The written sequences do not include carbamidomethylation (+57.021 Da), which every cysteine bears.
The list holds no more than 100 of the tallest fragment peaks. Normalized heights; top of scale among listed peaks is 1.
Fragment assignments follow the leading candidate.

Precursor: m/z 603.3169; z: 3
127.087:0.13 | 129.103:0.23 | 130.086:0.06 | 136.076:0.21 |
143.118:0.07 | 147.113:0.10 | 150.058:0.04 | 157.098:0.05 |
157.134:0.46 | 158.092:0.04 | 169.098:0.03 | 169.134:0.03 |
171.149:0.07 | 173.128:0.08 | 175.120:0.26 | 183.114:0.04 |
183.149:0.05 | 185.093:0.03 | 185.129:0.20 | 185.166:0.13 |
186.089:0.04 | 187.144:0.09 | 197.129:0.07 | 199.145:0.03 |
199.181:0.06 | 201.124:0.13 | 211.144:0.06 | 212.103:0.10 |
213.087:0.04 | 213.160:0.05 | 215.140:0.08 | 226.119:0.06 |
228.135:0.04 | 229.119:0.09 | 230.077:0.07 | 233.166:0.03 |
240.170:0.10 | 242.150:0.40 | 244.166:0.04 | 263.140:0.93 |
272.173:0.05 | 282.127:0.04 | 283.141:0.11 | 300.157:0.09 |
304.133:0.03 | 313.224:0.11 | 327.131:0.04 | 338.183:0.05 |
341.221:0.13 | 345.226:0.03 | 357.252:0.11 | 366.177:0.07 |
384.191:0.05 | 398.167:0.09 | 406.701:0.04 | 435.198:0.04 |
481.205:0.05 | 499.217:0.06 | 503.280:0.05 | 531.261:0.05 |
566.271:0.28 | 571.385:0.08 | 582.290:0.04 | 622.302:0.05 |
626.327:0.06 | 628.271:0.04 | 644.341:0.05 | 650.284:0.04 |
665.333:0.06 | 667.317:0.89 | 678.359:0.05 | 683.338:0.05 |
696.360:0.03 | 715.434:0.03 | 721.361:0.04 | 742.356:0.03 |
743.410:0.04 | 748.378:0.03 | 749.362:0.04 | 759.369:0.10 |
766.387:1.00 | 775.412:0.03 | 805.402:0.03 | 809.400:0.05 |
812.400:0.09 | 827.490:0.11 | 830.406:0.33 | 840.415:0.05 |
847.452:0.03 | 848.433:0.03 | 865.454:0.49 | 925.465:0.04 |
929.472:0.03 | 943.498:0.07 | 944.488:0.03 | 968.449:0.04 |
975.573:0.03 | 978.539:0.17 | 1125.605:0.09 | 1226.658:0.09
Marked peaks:
- Y immonium, 136.08
- a2, 157.13
- y1-NH3, 158.09
- internal VV-CO, 171.15
- internal VT-CO, 173.13
- y1, 175.12
- internal VT-H2O, 183.11
- internal DP-CO, 185.09
- b2, 185.13
- internal LV-CO, 185.17
- internal NA, 186.09
- internal VV, 199.15
- internal VT, 201.12
- internal PN, 212.10
- internal DP, 213.09
- internal LV, 213.16
- internal ID, 229.12
- internal PNA, 283.14
- b3, 300.16
- internal DPN, 327.13
- y2, 338.18
- internal PNAT, 384.19
- internal DPNA, 398.17
- y3-NH3, 435.20
- internal PNATF, 531.26
- y4, 566.27
- b6, 582.29
- internal PNATFL, 644.34
- b7-H2O, 665.33
- y5, 667.32
- b7, 683.34
- y6-H2O, 748.38
- y6-NH3, 749.36
- y6, 766.39
- b8, 830.41
- y7-H2O, 847.45
- y7-NH3, 848.43
- y7, 865.45
- b9, 943.50
- b9 M+1, 944.49
- y8, 978.54
- y9, 1125.61
- y10, 1226.66
Sequence: AIDPNATFLVVTNNYR
Estimated confidence: near certain
Mods: none | Calculated mass: 1806.9264 Da | Error: +1.3 ppm | Intensity explained: 57% | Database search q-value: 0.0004 | Precursor neutral mass: 1806.929 Da | Order not shown by the fragments: A1-I2, P4-A6

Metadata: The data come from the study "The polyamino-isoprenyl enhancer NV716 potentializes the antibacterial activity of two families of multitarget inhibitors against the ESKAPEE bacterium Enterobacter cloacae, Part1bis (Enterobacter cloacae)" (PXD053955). The biological source of the sample is Enterobacter cloacae. Recorded for this sample: strain: ATCC 23355; material: cell lysate; extract: streptavidin enrichment of click-labelled proteins. Protease for the digest: trypsin. What were the spectra measured on? Q Exactive Plus. Multiply charged fragments may be listed at their singly charged m/z, since the data were charge-deconvoluted.